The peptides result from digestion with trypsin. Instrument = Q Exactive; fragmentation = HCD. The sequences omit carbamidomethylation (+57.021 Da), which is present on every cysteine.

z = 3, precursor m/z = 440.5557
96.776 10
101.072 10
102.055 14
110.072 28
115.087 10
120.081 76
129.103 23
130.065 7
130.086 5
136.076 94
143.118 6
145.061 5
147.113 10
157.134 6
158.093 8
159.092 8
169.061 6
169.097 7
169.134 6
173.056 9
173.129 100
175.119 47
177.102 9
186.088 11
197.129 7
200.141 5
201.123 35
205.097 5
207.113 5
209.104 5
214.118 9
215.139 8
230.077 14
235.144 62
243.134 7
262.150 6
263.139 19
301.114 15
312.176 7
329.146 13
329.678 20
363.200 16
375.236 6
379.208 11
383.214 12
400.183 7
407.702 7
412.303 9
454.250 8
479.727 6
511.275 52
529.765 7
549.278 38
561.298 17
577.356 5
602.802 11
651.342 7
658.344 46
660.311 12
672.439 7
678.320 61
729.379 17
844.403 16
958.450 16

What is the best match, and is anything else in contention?
VYVNDAFGAAHR (confidence 99%)

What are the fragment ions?
136.076 Imm-Y | 120.081 Imm-F | 235.144 a2+ | 511.275 y5+ | 175.119 y1+ | 658.344 y6+ | 110.072 Imm-H | 329.678 y6++ | 263.139 b2+ | 729.379 y7+ | 844.403 y8+ | 958.450 y9+ | 301.114 internal-NDA | 230.077 internal-ND | 329.146 internal-VND | 383.214 y3+ | 177.102 internal-FG-CO | 214.118 internal-VN | 454.250 y4+ | 158.093 y1-NH3+ | 312.176 y2+ | 400.183 internal-VNDA | 479.727 y9++ | 209.104 internal-AH | 205.097 internal-FG

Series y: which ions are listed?
y1, y2, y3, y4, y5, y6, y7, y8 and y9.

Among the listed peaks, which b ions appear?
b2.

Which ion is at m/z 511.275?
The signal at m/z 511.275 is annotated y5+: the last 5 residues (GAAHR), charge 1+.

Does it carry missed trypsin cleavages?
None.